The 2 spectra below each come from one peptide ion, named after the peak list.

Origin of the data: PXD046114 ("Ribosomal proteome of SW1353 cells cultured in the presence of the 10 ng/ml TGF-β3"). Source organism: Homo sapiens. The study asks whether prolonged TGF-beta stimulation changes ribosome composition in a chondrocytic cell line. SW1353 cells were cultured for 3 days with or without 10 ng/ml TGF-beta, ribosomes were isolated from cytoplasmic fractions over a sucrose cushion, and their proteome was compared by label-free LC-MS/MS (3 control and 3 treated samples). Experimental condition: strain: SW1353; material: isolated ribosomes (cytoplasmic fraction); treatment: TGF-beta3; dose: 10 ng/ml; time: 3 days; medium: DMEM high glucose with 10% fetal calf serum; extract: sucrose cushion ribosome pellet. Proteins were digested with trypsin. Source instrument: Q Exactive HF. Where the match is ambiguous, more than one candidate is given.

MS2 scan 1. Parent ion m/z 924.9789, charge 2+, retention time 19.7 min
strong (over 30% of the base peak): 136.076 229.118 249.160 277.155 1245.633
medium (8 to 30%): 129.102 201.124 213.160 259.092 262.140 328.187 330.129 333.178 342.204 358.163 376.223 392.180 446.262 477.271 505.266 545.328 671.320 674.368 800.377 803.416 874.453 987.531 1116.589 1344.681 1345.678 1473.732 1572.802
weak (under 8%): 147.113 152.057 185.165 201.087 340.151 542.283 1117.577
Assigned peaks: 147.11 y1 +K | 262.14 y2 +D | 333.18 y3 +A | 446.26 y4 +L | 545.33 y5 +V | 674.37 y6 +E | 803.42 y7 +E | 874.45 y8 +A | 987.53 y9 +L | 1116.59 y10 +E | 1245.63 y11 +E | 1344.68 y12 +V | 1473.73 y13 +E | 1572.80 y14 +V | 277.16 b2 +YL | 376.22 b3 +V | 505.27 b4 +E | 129.10 y1-H2O | 249.16 a2 | 477.27 a4 | 185.17 int(LV-CO) | 201.09 int(AE) | 201.12 int(VE-CO) | 213.16 int(LV) | 229.12 int(VE) | 259.09 int(EE) | 328.19 int(VEV) | 330.13 int(AEE) | 340.15 int(EVE-H2O) | 342.20 int(LVE) | 358.16 int(EVE) | 136.08 imm(Y) | 1345.68 y12 13C
First choice: YLVEVEELAEEVLADK
Probability: 99%
Theoretical neutral mass: 1847.9404 Da
Mass error: +1.5 ppm
Order not shown by the fragments: Y1-L2

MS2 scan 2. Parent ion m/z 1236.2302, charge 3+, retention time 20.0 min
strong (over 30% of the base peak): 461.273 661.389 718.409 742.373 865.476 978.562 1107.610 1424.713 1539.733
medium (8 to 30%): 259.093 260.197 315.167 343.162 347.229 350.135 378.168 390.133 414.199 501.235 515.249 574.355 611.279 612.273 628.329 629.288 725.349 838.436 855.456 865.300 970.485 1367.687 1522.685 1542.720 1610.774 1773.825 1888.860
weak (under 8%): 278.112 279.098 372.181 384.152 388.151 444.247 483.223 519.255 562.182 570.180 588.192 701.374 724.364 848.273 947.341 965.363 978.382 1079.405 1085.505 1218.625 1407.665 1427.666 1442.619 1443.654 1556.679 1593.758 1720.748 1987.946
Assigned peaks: 260.20 y2 +LK | 347.23 y3 +S | 461.27 y4 +N | 574.36 y5 +L | 661.39 y6 +S | 718.41 y7 +G | 865.48 y8 +F | 978.56 y9 +I | 1107.61 y10 +E | 1367.69 y12 +ME | 1424.71 y13 +G | 1539.73 y14 +D | 1610.77 y15 +A | 1773.83 y16 +Y | 1888.86 y17 +D | 1987.95 y18 +V | 343.16 b3 +NID | 414.20 b4 +A | 501.24 b5 +S | 629.29 b6 +Q | 742.37 b7 +L | 855.46 b8 +L | 970.49 b9 +D | 1085.51 b10 +D | 1556.68 b15 | 444.25 y4-NH3 | 1218.63 y11-H2O | 1593.76 y15-NH3 | 483.22 b5-H2O | 611.28 b6-H2O | 724.36 b7-H2O | 725.35 b7-NH3 | 838.44 b8-NH3 | 315.17 a3 | 259.09 int(EE) | 278.11 int(NY) | 279.10 int(DY) | 350.14 int(DYA) | 378.17 int(YVD) | 390.13 int(MEE)
First choice: NIDASQLLDDGNGENYVDYADGMEEIFGSLNSLK
Probability: 99%
Theoretical neutral mass: 3705.6628 Da
Mass error: +1.6 ppm
Order not shown by the fragments: N1-D3, G11-N15, M23-E24, L33-K34